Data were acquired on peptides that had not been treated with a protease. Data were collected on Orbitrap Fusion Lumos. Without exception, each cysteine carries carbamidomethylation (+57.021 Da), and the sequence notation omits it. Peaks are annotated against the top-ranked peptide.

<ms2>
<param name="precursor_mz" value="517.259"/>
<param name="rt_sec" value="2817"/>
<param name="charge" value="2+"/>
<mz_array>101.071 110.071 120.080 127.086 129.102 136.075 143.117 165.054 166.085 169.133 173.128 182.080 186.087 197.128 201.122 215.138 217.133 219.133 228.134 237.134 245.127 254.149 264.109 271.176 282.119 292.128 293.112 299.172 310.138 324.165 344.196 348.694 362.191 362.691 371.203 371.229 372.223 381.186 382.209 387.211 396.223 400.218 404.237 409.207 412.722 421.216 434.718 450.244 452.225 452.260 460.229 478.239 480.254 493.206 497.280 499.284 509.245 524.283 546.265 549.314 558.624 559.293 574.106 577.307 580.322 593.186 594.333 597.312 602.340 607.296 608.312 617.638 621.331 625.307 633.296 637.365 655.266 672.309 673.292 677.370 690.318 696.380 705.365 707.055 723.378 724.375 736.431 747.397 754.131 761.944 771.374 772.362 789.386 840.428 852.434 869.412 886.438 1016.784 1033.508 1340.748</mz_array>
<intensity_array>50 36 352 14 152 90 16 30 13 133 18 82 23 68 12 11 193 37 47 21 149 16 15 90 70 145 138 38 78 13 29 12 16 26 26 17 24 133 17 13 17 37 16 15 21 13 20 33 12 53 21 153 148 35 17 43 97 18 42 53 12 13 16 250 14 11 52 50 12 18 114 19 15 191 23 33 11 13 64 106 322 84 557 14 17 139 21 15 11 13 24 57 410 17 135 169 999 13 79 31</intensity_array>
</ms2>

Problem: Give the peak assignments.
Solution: 101.071 -> Q immonium; 110.071 -> H immonium; 120.080 -> F immonium; 136.075 -> Y immonium; 169.133 -> int. PV-CO; 182.080 -> y1; 197.128 -> int. PV; 217.133 -> a2; 228.134 -> int. VQ; 237.134 -> int. HV; 245.127 -> b2; 254.149 -> int. PVG; 264.109 -> int. GSH-H2O; 282.119 -> int. GSH; 292.128 -> y2-H2O; 293.112 -> y2-NH3; 310.138 -> y2; 324.165 -> int. SHV; 344.196 -> b3; 362.691 -> b7++; 381.186 -> int. VGSH; 409.207 -> y3; 434.718 -> y8-H2O++; 452.225 -> int. SHVQ; 478.239 -> int. PVGSH; 546.265 -> y4; 577.307 -> int. PVGSHV; 597.312 -> a6; 607.296 -> b6-H2O; 625.307 -> b6; 633.296 -> y5; 672.309 -> y6-H2O; 673.292 -> y6-NH3; 690.318 -> y6; 696.380 -> a7; 724.375 -> b7; 771.374 -> y7-H2O; 772.362 -> y7-NH3; 789.386 -> y7; 852.434 -> b8; 869.412 -> y8-NH3; 886.438 -> y8; 1033.508 -> precursor

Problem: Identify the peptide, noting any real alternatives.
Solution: FPVGSHVQY (confidence 99%)

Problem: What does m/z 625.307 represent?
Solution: Peak m/z 625.307 -> b6: the first 6 residues (FPVGSH), charge 1+.

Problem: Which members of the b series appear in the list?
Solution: b2, b3, b6, b7 and b8.